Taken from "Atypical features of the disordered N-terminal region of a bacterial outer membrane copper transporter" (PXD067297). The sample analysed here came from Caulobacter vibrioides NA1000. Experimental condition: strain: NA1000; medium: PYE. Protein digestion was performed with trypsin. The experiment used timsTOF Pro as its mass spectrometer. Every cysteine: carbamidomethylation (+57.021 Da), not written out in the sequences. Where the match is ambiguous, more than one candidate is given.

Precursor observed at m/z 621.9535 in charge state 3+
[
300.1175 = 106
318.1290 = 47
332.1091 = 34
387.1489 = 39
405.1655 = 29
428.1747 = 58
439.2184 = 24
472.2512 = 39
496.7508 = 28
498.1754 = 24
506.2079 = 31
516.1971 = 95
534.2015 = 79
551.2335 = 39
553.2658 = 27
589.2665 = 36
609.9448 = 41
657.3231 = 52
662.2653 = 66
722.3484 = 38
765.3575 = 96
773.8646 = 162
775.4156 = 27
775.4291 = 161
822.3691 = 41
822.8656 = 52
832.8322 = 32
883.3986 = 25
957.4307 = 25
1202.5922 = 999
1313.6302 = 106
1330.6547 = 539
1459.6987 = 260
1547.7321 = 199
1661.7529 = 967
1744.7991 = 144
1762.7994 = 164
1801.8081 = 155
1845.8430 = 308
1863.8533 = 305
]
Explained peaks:
y4 472.25
y6 775.42
y9²⁺ 553.27
y10 1202.59
y11 1330.65
y12 1459.70
y13²⁺ 773.86
y14 1661.75
y15 1762.80
b3 318.13
b4 405.17
b5 534.20
b6 662.27
y11-NH3 1313.63
y11-NH3²⁺ 657.32
y13-NH3²⁺ 765.36
y14-H2O²⁺ 822.37
y14-NH3²⁺ 822.87
y15-H2O 1744.80
b3-H2O 300.12
b4-H2O 387.15
b5-H2O 516.20
a5 506.21
precursor 1863.85
internal DSE 332.11
internal PNTD 428.17
Likeliest peptide: TTDSEQPNTDFRPEAR [high, 99%]
Mods: none | Elemental formula: C76H118N24O31 | Theoretical neutral mass: 1862.8395 Da | Precursor error: -0.4 ppm | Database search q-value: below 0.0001 | From protein: Histidine--tRNA ligase (hisS, Q9A2P3) | Protein positions: 2-17 | Order not fixed by the main ion series: N8-D10, F11-R12, P13-R16